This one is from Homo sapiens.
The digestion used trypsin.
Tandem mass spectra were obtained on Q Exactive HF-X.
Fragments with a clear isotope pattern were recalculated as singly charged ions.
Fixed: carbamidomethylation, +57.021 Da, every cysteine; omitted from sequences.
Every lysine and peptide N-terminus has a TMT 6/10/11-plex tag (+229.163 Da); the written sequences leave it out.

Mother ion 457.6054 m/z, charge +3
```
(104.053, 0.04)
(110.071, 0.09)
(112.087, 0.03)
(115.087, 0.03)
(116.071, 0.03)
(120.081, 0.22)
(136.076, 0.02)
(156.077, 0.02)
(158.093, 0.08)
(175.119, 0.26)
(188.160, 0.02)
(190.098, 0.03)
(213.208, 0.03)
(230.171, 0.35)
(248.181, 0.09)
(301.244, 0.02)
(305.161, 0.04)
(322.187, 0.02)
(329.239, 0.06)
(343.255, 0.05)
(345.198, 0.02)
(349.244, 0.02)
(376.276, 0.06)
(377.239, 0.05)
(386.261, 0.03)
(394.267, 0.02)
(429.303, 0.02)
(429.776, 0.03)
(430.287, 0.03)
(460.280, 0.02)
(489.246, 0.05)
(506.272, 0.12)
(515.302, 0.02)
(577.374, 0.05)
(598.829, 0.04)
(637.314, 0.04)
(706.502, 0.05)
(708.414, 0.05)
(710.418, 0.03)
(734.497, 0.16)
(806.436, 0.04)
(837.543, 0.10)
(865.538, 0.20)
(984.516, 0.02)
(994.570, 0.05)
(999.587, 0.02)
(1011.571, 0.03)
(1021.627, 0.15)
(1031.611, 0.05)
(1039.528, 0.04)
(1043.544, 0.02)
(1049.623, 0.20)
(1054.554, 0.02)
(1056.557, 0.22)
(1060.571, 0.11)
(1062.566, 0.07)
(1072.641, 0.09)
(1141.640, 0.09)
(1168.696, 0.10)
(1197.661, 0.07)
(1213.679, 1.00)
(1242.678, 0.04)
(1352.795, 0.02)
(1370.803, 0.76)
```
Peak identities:
* 175.12 = y1 +R
* 322.19 = y2 +F
* 506.27 = y4 +PS
* 637.31 = y5 +M
* 994.57 = y6 +K
* 377.24 = b1 +F
* 734.50 = b2 +K
* 865.54 = b3 +M
* 1049.62 = b5 +PS
* 158.09 = y1-NH3
* 305.16 = y2-NH3
* 489.25 = y4-NH3
* 1031.61 = b5-H2O
* 349.24 = a1
* 706.50 = a2
* 837.54 = a3
* 1021.63 = a5
* 1370.80 = prec
* 104.05 = imm. M
* 112.09 = imm. R-NH3
* 120.08 = imm. F
* 230.17 = tag ion
Ranked matches:
- FKMPSFR	0.99
Mass error: -0.2 ppm | Share of listed intensity explained: 51% | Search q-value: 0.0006 | Protein's organism: Homo sapiens | Precursor neutral mass: 1369.794 Da | Order not shown by the fragments: P4-S5